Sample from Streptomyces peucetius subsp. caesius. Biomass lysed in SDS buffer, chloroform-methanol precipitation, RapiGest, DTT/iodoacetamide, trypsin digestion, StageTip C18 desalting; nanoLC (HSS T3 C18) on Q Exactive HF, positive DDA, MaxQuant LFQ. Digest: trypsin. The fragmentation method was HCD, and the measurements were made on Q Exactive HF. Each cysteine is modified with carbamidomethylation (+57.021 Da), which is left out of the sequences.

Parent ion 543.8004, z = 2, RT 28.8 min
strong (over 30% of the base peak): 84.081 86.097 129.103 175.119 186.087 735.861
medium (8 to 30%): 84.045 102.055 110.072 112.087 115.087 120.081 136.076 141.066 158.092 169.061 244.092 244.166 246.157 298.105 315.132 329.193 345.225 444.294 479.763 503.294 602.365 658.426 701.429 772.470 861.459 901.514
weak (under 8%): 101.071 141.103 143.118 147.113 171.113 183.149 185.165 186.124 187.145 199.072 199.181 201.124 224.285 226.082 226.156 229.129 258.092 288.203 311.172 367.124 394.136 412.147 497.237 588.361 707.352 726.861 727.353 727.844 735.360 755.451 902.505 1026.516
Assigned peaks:
| m/z | ion |
|---|---|
| 175.119 | y1 |
| 86.097 | immonium L/I |
| 186.087 | b2 |
| 444.294 | y4 |
| 772.470 | y7 |
| 658.426 | y6 |
| 345.225 | y3 |
| 169.061 | b2-NH3 |
| 246.157 | y2 |
| 901.514 | y8 |
| 102.055 | immonium E |
| 315.132 | b3 |
| 158.092 | a2 |
| 84.045 | immonium E-H2O |
| 112.087 | immonium R-NH3 |
| 298.105 | b3-NH3 |
| 412.147 | b4-NH3 |
| 229.129 | y2-NH3 |
Ranking:
1. ANENLTVVAR, probability 99%
Modifications: none; Theoretical neutral mass: 1085.5829 Da; Bonds covered: 7 of 9; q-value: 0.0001; Protein match: Secreted protein (OGH68_12140, A0ABY6IKR0); Location: 268-277; Residues whose order the peaks leave open: A1-N2, L5-T6
Probable second peptide in the scan: AGPCVVTQVR (2+), giving y4 503.294, y5 602.365, y6 701.429, y7 861.459